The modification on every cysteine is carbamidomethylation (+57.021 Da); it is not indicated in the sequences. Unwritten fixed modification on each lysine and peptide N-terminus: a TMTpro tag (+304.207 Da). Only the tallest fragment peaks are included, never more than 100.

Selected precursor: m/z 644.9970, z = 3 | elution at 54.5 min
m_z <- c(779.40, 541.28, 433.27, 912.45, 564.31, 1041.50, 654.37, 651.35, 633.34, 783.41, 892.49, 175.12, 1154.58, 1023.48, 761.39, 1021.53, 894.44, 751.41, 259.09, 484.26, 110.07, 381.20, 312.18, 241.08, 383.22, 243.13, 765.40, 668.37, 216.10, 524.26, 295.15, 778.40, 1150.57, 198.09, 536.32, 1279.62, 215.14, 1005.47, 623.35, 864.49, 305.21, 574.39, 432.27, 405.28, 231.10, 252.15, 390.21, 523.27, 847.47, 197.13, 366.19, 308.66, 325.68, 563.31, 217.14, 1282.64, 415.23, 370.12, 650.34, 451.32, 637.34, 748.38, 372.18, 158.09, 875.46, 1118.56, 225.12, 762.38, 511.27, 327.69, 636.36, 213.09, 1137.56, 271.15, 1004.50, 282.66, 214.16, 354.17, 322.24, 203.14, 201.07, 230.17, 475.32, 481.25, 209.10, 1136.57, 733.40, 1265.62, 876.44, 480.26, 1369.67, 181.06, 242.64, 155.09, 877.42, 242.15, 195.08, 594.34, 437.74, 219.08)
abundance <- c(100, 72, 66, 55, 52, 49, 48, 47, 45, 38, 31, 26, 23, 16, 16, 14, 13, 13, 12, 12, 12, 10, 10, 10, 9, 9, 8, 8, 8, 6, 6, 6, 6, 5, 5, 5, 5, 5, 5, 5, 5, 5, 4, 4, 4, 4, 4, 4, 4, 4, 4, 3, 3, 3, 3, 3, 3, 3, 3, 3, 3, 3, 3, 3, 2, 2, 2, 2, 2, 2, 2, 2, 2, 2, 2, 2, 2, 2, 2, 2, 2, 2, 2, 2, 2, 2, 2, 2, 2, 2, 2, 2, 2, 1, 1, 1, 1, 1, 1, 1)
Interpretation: QMSQLEEELGTAHR
ID confidence: firm
Modifications: only the fixed ones | Theoretical neutral mass: 1931.9696 Da | Share of listed intensity explained: 89% | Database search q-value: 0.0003
Peak annotations: 779.40 b4, 541.28 y5, 433.27 b1, 912.45 y8, 564.31 b2, 1041.50 y9, 654.37 y6, 651.35 b3, 633.34 b3-H2O, 783.41 y7, 892.49 b5, 175.12 y1, 1154.58 y10, 1023.48 y9-H2O, 761.39 b4-H2O, 1021.53 b6, 894.44 y8-H2O, 751.41 a4, 259.09 EE internal, 484.26 y4, 110.07 imm. H, 312.18 y2, 241.08 EE-H2O internal, 383.22 y3, 243.13 LE internal, 765.40 y7-H2O, 216.10 SQ internal, 524.26 y5-NH3, 295.15 y2-NH3, 1150.57 b7, 198.09 SQ-H2O internal, 536.32 a2, 1279.62 b8, 215.14 LE-CO internal, 623.35 a3, 864.49 a5, 305.21 whole tag, 405.28 a1, 231.10 EE-CO internal, 523.27 y5-H2O, 366.19 y3-NH3, 1282.64 y11, 637.34 y6-NH3, 372.18 LEE internal, 158.09 y1-NH3, 875.46 b5-NH3, 225.12 LE-H2O internal, 762.38 b4-NH3, 327.69 y6^2, 636.36 y6-H2O, 1137.56 y10-NH3, 271.15 y5^2, 1004.50 b6-NH3, 214.16 QL-CO internal, 354.17 LEE-H2O internal, 201.07 MS-H2O internal, 209.10 AH internal, 1136.57 y10-H2O, 1265.62 y11-NH3, 1369.67 y12, 242.64 y4^2, 242.15 QL internal, 219.08 MS internal

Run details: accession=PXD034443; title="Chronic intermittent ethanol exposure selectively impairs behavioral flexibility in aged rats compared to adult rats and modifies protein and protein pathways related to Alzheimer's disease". Sample from Rattus norvegicus. The sample: material: hippocampus; time: aged (70 weeks old at start); tmt mix: ethanol gavage and water gavage rats; fraction: 13. Enzymatic digestion was performed using trypsin. Measurements were performed with Q Exactive HF as the instrument.